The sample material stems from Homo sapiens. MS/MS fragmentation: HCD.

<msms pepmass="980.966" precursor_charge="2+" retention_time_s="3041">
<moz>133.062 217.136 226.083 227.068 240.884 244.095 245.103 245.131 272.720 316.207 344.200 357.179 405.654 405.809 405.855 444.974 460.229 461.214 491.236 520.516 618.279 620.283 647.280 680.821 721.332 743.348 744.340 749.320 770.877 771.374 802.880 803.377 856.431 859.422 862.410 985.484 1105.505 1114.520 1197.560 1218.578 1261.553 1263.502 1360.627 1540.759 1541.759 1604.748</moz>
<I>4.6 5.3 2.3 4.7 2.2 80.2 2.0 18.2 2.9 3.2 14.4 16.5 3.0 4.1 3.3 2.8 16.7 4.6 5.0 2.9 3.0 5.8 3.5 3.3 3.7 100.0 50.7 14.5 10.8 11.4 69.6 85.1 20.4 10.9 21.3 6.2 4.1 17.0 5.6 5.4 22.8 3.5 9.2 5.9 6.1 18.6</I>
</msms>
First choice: DQLPFVM[+15.9949]EELPGEGGNGR
How sure: near certain, 99%
Theoretical neutral mass: 1959.8996 Da
Bond coverage: 9 of 17
Protein's organism: Homo sapiens
Precursor neutral mass: 1959.917 Da
Stretches of unproven order: D1-Q2, P4-F5, P11-E13, G14-R18
Annotated peaks: y5 at 460.229 | y8 at 743.348 | y9 at 856.431 | y10 at 985.484 | y11 at 1114.520 | y12 at 1261.553 | y13 at 1360.627 | y13²⁺ at 680.821 | y15 at 1604.748 | y15²⁺ at 802.880 | y16²⁺ at 859.422 | b2 at 244.095 | b3 at 357.179 | b9 at 1105.505 | b10 at 1218.578 | y12-CH4SO at 1197.560 | y15-CH4SO at 1540.759 | y15-CH4SO²⁺ at 770.877 | b2-H2O at 226.083 | b2-NH3 at 227.068 | int PF-CO at 217.136 | int PF at 245.131 | int PFV at 344.200 | int PFVM[+15.9949] at 491.236 | int PFVM[+15.9949]E at 620.283 | int PFVM[+15.9949]EE at 749.320 | y15-CH4SO²⁺ isotope at 771.374 | y15²⁺ isotope at 803.377 | y15-CH4SO isotope at 1541.759